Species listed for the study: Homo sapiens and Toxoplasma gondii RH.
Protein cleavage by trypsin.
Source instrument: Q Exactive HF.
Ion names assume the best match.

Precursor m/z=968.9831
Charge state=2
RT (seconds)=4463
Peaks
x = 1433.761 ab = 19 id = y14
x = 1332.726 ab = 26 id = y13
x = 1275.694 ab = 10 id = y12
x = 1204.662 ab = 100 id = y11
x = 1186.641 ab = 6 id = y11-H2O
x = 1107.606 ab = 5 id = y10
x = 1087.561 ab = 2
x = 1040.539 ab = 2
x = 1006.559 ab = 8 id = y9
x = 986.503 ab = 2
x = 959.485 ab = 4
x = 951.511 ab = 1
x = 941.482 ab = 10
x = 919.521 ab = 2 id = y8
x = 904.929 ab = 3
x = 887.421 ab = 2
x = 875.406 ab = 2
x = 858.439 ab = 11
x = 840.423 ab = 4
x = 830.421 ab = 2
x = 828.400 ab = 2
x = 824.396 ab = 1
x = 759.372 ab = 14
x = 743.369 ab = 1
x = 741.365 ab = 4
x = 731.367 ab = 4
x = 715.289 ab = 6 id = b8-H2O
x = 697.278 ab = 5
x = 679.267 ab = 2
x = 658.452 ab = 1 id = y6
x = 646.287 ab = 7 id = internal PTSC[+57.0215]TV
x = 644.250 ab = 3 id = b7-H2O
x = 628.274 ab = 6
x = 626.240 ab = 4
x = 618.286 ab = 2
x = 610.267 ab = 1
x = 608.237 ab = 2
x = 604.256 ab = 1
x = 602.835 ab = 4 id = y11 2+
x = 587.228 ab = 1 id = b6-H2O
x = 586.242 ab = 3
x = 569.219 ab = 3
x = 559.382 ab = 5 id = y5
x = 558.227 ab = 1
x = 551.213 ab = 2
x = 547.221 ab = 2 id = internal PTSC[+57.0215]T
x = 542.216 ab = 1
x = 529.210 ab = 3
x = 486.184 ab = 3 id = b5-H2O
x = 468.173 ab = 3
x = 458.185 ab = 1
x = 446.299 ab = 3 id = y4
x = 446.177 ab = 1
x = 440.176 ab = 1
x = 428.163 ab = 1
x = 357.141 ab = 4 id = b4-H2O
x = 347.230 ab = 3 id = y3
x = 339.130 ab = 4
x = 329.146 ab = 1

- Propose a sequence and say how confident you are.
  ESGTETGAPTSC[+57.0215]TVLVTVK
Estimated probability: 0.99
Could also be: -

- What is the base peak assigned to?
  Ion y11 is the peak at m/z 1204.662: the last 11 residues (PTSCTVLVTVK), charge 1+.